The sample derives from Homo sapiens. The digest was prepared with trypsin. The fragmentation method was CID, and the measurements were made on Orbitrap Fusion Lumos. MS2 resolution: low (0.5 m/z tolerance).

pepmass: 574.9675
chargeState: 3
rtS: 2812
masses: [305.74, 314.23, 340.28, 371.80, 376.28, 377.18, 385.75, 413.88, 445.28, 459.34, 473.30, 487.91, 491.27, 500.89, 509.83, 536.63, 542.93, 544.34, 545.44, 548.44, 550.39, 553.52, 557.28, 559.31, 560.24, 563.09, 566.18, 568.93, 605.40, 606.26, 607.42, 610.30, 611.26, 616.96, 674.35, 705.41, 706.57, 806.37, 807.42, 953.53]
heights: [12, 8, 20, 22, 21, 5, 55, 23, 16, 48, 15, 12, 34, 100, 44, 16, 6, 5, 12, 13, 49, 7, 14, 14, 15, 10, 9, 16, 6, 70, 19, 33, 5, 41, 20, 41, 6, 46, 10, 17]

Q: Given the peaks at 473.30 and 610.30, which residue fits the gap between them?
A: The gap comes to 137.00. The residue that fits is histidine (H), residue mass 137.06.

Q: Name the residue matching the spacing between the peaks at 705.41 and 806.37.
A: The step is 100.96; threonine (T) has residue mass 101.05 and matches it.

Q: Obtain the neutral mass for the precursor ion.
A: First m/z − 1.00728, then × 3: 1721.881 Da.

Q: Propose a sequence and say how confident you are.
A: (+229.16)-TAAHC(+57.02)FTVDDK(+229.16), 99%

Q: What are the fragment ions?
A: {"b7-H2O^2": 500.89, "y3": 606.26, "b5^2": 385.75, "b8-H2O^2": 550.39, "b6^2": 459.34, "y5": 806.37, "b7^2": 509.83, "y4": 705.41, "b9^2": 616.96, "y2": 491.27, "b4": 610.30, "y1": 376.28, "b10^2": 674.35, "y3 iso1": 607.42, "y6": 953.53, "precursor-H2O^3": 568.93, "a3": 445.28, "b3": 473.30, "b8^2": 559.31, "y7^2": 557.28, "y7-H2O^2": 548.44, "b4^2": 305.74, "y5 iso1": 807.42, "y4 iso1": 706.57, "b4 iso1": 611.26, "y1 iso1": 377.18}

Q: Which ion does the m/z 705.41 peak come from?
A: It is y4 at m/z 705.41: the last 4 residues (VDDK), charge 1+.

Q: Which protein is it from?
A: Complement factor B (CFB, P00751), residues 523 to 533.

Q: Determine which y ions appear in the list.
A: y1, y2, y3, y4, y5, y6 and y7.

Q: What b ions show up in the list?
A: b3, b4, b5, b6, b7, b8, b9 and b10.